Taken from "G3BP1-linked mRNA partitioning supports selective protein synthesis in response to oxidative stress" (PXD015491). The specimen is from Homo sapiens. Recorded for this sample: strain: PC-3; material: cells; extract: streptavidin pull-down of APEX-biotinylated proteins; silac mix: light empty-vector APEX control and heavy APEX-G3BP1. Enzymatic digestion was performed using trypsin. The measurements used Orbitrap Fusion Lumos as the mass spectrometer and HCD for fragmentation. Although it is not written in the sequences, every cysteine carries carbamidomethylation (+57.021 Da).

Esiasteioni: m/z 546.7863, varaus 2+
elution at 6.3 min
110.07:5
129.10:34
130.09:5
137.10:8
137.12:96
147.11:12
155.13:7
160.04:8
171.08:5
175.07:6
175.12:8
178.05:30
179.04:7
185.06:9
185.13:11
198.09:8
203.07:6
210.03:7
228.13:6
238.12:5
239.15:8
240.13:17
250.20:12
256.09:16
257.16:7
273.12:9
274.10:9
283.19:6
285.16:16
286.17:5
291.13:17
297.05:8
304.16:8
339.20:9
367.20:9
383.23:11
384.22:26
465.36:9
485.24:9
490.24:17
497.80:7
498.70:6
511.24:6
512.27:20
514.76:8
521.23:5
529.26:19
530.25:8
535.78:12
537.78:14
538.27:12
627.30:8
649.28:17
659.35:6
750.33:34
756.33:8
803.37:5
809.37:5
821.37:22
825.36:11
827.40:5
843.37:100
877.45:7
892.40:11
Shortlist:
1. LK(+8)SEDEPTR(+10) (prob. 0.99)
Mods: a heavy SILAC label on K2 and a heavy SILAC label on R9
Monoisotopic mass: 1091.5578 Da
Precursor neutral mass: 1091.558 Da
Interpreted peaks:
y(1)+: 185.13
y(2)+: 286.17
y(3)+: 383.23
y(4)+: 512.27
y(5)+: 627.30
y(7)+: 843.37
y(8)++: 490.24
b(2)+: 250.20
y(7)-H2O+: 825.36
precursor-H2O++: 537.78
precursor-NH3++: 538.27